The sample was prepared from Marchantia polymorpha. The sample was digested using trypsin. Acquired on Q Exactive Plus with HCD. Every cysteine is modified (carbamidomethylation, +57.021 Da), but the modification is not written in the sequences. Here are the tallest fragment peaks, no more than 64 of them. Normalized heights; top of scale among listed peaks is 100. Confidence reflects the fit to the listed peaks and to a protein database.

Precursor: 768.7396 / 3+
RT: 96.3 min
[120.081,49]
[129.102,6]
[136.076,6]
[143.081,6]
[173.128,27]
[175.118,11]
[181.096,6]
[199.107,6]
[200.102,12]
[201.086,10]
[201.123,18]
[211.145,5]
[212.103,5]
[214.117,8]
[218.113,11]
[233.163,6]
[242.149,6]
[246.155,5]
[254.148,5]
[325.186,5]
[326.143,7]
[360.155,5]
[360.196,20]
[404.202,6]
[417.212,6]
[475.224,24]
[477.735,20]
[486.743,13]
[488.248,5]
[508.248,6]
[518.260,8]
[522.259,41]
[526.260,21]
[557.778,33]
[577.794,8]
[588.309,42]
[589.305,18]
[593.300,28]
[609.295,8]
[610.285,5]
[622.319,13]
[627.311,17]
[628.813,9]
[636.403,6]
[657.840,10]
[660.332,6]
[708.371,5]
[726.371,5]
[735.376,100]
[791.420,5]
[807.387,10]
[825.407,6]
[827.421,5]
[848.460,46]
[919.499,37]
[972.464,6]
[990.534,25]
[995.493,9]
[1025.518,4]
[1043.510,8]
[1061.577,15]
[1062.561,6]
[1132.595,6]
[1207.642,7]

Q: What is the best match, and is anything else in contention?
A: TVPNNSITPTFAAAALFIDNAR
Match confidence: 0.99

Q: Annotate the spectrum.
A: immonium F (120.081) | internal AA (143.081) | a2+ (173.128) | y1+ (175.118) | internal TP-H2O (181.096) | internal TP (199.107) | b2+ (201.123) | internal PN (212.103) | internal AAA (214.117) | y2+ (246.155) | internal PNN (326.143) | y3+ (360.196) | internal PTFA (417.212) | y4+ (475.224) | internal PTFAA (488.248) | b5-H2O+ (508.248) | b5+ (526.260) | y5+ (588.309) | internal PNNSIT (627.311) | b7-H2O+ (708.371) | b7+ (726.371) | y6+ (735.376) | b8+ (827.421) | y7+ (848.460) | y8+ (919.499) | y9+ (990.534) | y19-NH3++ (995.493) | b10+ (1025.518) | y10+ (1061.577)

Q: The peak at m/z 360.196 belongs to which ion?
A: m/z 360.196 is identified as y3+, representing the last 3 residues (NAR), charge 1+.

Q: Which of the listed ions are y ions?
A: y1, y2, y3, y4, y5, y6, y7, y8, y9 and y10.